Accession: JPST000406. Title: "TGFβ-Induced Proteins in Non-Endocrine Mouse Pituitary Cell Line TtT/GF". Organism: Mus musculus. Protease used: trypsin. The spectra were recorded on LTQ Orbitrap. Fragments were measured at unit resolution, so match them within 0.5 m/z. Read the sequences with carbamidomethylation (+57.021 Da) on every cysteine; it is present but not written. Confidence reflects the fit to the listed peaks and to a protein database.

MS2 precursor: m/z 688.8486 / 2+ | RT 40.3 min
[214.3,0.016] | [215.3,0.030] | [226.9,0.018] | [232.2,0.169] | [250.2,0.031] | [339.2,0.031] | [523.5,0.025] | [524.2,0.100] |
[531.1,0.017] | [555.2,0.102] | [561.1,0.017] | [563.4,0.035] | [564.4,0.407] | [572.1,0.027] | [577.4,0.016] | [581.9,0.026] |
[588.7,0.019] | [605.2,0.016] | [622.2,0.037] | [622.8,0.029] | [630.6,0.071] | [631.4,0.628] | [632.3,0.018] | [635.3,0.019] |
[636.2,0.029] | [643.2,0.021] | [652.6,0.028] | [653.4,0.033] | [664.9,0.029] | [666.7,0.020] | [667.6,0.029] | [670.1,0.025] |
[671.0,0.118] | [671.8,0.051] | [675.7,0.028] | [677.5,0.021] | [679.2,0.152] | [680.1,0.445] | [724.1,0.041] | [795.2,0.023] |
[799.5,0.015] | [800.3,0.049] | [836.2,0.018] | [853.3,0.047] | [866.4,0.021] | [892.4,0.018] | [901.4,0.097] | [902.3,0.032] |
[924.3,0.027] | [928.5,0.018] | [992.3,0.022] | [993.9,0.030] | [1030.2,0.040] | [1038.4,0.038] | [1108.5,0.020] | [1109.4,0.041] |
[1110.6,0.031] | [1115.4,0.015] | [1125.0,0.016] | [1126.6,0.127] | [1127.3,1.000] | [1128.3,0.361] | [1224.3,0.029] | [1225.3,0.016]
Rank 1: DK(+6.02)PETFEGQWK(+6.02) (99%)
Modified residues: a heavy SILAC label on K2 and a heavy SILAC label on K11
Chemical formula: C50[13C]12H89N15O20
Precursor mass error: +1.1 ppm
Bond coverage: 8 of 10
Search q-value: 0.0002
Protein match: Methylsterol monooxygenase 1 (Msmo1, Q9CRA4)
Protein positions: 86-96
Species: Mus musculus
Ion assignments: 232.2 is b2-18, 250.2 is b2, 339.2 is y2, 524.2 is y4, 555.2 is y9-18(2+), 564.4 is y9(2+), 631.4 is y10(2+), 636.2 is y5-17, 653.4 is y5, 680.1 is prec-18(2+), 724.1 is b6, 800.3 is y6, 853.3 is b7, 901.4 is y7, 902.3 is y7 13C, 1038.4 is b9, 1109.4 is y9-18, 1127.3 is y9, 1128.3 is y9 13C, 1224.3 is b10, 1225.3 is b10 13C